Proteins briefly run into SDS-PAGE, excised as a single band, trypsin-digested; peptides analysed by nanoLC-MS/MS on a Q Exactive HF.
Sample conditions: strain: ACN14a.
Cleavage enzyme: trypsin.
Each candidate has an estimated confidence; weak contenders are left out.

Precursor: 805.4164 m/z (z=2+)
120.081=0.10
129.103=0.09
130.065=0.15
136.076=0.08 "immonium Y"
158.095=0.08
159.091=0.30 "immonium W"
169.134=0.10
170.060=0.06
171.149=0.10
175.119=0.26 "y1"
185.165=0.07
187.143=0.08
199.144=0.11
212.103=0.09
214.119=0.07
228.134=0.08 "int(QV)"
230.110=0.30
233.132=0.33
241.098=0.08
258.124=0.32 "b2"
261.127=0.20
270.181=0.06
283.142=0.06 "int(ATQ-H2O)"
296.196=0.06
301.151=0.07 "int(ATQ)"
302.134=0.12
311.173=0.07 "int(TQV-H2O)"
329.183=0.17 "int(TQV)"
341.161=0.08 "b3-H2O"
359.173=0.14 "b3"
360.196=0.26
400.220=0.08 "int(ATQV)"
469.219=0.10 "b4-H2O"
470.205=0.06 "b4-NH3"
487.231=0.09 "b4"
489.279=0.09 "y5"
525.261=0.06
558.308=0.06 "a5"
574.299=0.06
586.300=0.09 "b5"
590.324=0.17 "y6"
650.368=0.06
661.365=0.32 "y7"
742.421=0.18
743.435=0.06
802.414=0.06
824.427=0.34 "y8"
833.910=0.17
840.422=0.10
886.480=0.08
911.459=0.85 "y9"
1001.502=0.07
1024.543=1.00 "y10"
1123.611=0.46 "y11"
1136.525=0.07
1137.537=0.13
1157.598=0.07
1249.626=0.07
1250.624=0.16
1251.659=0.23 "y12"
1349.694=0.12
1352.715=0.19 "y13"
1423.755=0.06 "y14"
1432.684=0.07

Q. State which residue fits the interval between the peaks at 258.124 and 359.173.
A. The two peaks differ by 101.049; this matches threonine (T), residue mass 101.048.

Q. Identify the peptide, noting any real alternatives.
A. WATQVLSYATSAGVR [near certain, 99%]

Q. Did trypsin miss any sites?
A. No, none.

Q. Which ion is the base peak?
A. The ion y10 accounts for m/z 1024.543: the last 10 residues (LSYATSAGVR), charge 1+.

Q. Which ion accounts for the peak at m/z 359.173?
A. The annotation at m/z 359.173 is b3, which stands for the first 3 residues (WAT), charge 1+.

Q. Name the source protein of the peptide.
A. RAMA domain-containing protein (FRAAL0261, Q0RU07), residues 118 to 132.